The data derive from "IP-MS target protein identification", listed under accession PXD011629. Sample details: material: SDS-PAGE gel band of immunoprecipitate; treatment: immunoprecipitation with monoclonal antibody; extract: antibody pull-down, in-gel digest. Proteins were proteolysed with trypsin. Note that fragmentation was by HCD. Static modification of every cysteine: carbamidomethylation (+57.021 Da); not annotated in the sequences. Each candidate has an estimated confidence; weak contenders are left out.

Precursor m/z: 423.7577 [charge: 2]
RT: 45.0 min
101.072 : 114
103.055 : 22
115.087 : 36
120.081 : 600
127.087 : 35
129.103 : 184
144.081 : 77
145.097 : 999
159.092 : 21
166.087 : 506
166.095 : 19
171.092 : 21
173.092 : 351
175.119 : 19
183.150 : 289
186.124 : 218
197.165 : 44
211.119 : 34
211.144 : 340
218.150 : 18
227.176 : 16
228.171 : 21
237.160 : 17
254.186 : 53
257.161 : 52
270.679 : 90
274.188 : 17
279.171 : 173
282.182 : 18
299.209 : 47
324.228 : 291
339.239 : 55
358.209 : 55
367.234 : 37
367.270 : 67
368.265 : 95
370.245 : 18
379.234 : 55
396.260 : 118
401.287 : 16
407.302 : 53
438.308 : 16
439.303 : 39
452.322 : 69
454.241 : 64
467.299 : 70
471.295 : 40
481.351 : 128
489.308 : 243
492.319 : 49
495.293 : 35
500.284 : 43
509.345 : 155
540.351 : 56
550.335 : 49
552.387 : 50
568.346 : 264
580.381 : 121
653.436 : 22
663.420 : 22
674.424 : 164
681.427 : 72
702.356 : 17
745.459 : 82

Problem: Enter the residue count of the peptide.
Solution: It contains 8 residues.

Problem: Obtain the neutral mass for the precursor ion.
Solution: It comes to 845.501 Da, via (m/z − 1.00728) × 2.

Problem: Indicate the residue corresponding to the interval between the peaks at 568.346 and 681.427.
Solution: Observed difference: 113.081. Matching residue: leucine or isoleucine (L/I). Residue mass: 113.084.

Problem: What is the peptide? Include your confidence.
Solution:
- TAGKPILF: strong

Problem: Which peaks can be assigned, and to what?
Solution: {"y1": 166.087, "y2": 279.171, "y4": 489.308, "y6": 674.424, "y7": 745.459, "b2": 173.092, "b4": 358.209, "b6": 568.346, "b7": 681.427, "y4-H2O": 471.295, "b4-NH3++": 171.092, "b6-H2O": 550.335, "b7-H2O": 663.420, "a2": 145.097, "a6": 540.351, "a7": 653.436, "internal-PI-CO": 183.150, "internal-GK": 186.124, "internal-PI": 211.144, "internal-IL": 227.176, "internal-AGK": 257.161, "internal-PIL": 324.228, "internal-KPI": 339.239, "internal-GKPI": 396.260, "internal-KPIL": 452.322, "imm(F)": 120.081}

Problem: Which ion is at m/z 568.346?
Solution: The peak at m/z 568.346 belongs to b6, i.e. the first 6 residues (TAGKPI), charge 1+.

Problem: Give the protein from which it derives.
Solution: Ceramide transfer protein (CERT1, Q9Y5P4, Homo sapiens), residues 617 to 624 (other genes whose proteins hold it: 1).